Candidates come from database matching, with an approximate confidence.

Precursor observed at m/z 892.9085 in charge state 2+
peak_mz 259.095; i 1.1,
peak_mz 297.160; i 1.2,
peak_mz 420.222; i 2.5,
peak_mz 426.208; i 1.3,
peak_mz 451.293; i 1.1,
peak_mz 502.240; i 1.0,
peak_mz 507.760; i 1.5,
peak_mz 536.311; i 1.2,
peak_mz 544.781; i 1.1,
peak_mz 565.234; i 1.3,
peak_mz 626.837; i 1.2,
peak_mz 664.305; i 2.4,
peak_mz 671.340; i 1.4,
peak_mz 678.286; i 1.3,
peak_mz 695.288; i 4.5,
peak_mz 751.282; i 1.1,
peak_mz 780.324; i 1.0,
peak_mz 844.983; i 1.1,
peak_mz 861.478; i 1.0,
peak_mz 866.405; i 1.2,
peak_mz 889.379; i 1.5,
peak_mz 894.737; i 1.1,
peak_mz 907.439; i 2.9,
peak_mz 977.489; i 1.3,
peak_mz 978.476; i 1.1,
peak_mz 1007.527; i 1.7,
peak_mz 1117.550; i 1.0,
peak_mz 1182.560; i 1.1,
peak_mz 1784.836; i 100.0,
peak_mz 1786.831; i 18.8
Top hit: GKEEGYDVVLC[Carbamidomethyl]DTSGR
Confidence in the match: 90%
Mods: carbamidomethylation on C11
Elemental formula: C73H117N21O29S
Calculated monoisotopic mass: 1783.8047 Da
Share of listed intensity explained: 8%
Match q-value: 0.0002
Residues the ladder does not order: G1-Y6, D7-V8, V9-L10, C11-D12, T13-R16
Matched peaks:
297.160,b3-H2O
420.222,y4
664.305,b6
695.288,y6
907.439,y8

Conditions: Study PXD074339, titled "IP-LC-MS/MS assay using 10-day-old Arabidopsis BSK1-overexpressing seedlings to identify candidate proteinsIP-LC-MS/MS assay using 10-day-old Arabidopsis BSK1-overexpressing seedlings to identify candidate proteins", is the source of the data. Species sampled: Arabidopsis thaliana. Sample details: material: seedlings; time: 10 days; extract: anti-GFP immunoprecipitation. The digestion used trypsin. Data were collected with CID fragmentation on timsTOF Pro.